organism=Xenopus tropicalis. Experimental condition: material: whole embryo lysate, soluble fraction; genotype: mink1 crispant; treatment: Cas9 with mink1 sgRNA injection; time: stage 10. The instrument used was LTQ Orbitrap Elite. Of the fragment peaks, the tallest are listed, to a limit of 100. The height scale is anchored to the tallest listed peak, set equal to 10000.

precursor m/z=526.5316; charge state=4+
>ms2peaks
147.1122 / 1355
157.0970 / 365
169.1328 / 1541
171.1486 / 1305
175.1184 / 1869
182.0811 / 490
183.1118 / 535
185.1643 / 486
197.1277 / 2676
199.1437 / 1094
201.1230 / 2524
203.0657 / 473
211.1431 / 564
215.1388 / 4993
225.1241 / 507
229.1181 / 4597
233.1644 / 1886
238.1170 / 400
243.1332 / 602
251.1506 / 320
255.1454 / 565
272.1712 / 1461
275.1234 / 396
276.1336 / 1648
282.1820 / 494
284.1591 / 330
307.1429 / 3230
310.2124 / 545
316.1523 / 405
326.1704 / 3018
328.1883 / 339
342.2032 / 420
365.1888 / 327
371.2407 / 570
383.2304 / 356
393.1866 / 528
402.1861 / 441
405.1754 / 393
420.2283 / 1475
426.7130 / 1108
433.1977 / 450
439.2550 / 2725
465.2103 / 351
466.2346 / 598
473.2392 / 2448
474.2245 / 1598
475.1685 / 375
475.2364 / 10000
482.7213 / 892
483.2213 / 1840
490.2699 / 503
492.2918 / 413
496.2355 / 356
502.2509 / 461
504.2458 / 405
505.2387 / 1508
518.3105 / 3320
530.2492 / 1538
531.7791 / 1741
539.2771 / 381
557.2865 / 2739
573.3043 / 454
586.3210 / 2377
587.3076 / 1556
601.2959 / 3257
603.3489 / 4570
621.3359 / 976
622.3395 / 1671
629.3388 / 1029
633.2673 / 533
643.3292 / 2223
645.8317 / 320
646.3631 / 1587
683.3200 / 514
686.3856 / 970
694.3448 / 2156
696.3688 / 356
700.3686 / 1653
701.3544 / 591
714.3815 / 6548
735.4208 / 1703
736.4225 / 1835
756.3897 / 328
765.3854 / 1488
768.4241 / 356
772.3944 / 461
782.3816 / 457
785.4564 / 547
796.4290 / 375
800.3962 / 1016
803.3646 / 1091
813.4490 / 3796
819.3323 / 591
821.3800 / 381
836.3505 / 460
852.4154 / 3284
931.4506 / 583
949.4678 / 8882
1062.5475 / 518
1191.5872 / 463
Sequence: IPVEFQVVELPSAHHLC(+57.02)K
Confidence: 99%
Alternatives: none
Modifications: carbamidomethylation on C17
Chemical formula: C96H151N25O26S
Calculated monoisotopic mass: 2102.0983 Da
Error: -0.5 ppm
Matched intensity: 68%
Precursor neutral mass: 2102.097 Da
Order taken from the database: I1-P2
Fragment ions: 147.11 (y1+), 307.14 (y2+), 420.23 (y3+), 557.29 (y4+), 694.34 (y5+), 765.39 (y6+), 852.42 (y7+), 426.71 (y7++), 949.47 (y8+), 475.24 (y8++), 1062.55 (y9+), 531.78 (y9++), 1191.59 (y10+), 645.83 (y11++), 211.14 (b2+), 310.21 (b3+), 439.26 (b4+), 586.32 (b5+), 714.38 (b6+), 813.45 (b7+), 539.28 (y4-H2O+), 931.45 (y8-H2O+), 466.23 (y8-H2O++), 696.37 (b6-H2O+), 796.43 (b7-NH3+), 686.39 (a6+), 785.46 (a7+), 169.13 (PV-CO internal), 171.15 (VV-CO internal), 197.13 (PV internal), 199.14 (VV internal), 201.12 (VE-CO internal), 215.14 (EL-CO internal), 225.12 (EL-H2O internal), 229.12 (VE internal), 243.13 (EL internal), 251.15 (HL internal), 275.12 (HH internal), 276.13 (FQ internal), 326.17 (PVE internal), 328.19 (VVE internal), 342.20 (VEL internal), 393.19 (PSAH internal), 405.18 (EFQ internal), 433.20 (SAHH internal), 473.24 (PVEF internal), 504.25 (VEFQ internal), 530.25 (PSAHH internal), 601.30 (PVEFQ internal), 643.33 (PSAHHL internal), 700.37 (PVEFQV internal)